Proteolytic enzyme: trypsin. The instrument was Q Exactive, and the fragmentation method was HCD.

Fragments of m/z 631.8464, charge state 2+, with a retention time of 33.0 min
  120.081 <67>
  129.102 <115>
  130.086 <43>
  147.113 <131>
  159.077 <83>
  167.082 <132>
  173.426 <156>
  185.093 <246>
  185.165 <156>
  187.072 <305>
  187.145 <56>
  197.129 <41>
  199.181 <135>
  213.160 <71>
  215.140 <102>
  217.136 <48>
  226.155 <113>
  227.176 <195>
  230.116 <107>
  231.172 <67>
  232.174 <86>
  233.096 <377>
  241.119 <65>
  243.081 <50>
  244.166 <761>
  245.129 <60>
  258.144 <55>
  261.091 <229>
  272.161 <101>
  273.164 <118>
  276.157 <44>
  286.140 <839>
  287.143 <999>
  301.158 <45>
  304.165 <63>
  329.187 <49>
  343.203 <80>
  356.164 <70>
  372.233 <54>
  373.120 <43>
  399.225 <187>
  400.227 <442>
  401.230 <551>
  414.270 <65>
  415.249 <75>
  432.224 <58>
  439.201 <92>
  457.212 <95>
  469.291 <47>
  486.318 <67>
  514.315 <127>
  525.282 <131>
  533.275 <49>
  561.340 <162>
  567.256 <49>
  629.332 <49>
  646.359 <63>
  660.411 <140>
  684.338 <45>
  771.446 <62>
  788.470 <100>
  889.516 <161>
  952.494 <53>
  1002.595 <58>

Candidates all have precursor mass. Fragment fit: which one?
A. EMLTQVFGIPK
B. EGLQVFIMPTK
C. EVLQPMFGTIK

Choice A, EMLTQVFGIPK. Matching the b and y ions to the spectrum gives 9 for A, 2 for B and 1 for C.

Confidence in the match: 0.99
Peak identities:
244.166 → y2
233.096 → a2
261.091 → b2
561.340 → y5
889.516 → y8
660.411 → y6
147.113 → y1
129.102 → y1-H2O
226.155 → y2-H2O
788.470 → y7
457.212 → b4-H2O
356.164 → b3-H2O
120.081 → Imm-F
414.270 → y4
304.165 → internal VFG
771.446 → y7-NH3
432.224 → internal QVFG
1002.595 → y9
243.081 → b2-H2O
684.338 → b6-H2O
130.086 → y1-NH3